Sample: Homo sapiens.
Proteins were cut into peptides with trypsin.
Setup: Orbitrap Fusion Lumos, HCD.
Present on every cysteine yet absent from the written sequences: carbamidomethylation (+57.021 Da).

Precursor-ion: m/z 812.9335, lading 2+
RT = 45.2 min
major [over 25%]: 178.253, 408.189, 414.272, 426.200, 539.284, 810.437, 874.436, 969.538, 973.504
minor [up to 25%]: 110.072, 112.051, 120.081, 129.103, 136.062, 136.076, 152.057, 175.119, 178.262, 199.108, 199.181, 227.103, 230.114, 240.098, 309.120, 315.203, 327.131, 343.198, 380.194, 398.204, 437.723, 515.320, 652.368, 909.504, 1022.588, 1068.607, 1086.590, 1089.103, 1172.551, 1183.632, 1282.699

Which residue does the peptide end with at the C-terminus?
K, lysine.

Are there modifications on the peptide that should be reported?
Yes. What should be reported: cyclisation to pyroglutamate on the N-terminus and oxidation on M9.

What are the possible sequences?
#1 [Gln->pyro-Glu]-QQSVLLVPM[Oxidation]DTPGIK, 0.99

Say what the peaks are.
ion	m/z
y4	414.272
y5	515.320
y8	874.436
y8^2	437.723
y9	973.504
y10	1086.590
b2	240.098
b3	327.131
b4	426.200
b5	539.284
b6	652.368
y1-H2O	129.103
y7-H2O^2	380.194
y8-CH4SO	810.437
y9-CH4SO	909.504
y10-CH4SO	1022.588
b3-H2O	309.120
b4-H2O	408.189
a4	398.204
TP internal	199.108